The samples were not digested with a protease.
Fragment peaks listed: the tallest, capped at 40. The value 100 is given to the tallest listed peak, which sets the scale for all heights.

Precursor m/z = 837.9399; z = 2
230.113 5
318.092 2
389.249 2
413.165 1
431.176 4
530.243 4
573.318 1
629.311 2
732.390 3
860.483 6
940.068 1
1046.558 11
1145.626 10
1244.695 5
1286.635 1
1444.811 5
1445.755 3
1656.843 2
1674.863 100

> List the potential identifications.
DDSLVVWKEVDLTR (99%)

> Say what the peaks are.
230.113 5 none
318.092 2 b3
389.249 2 y3
413.165 1 b4-18
431.176 4 b4
530.243 4 b5
573.318 1 y9(2+)
629.311 2 b6
732.390 3 y6
860.483 6 y7
940.068 1 none
1046.558 11 y8
1145.626 10 y9
1244.695 5 y10
1286.635 1 none
1444.811 5 y12
1445.755 3 none
1656.843 2 none
1674.863 100 p

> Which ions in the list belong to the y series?
y3, y6, y7, y8, y9, y10 and y12.

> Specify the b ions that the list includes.
b3, b4, b5 and b6.

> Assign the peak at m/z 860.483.
m/z 860.483 is assigned as y7, that is, the last 7 residues (KEVDLTR), charge 1+.

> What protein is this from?
Serine/threonine-protein kinase Nek9 (NEK9, F1MM88), residues 74 to 87.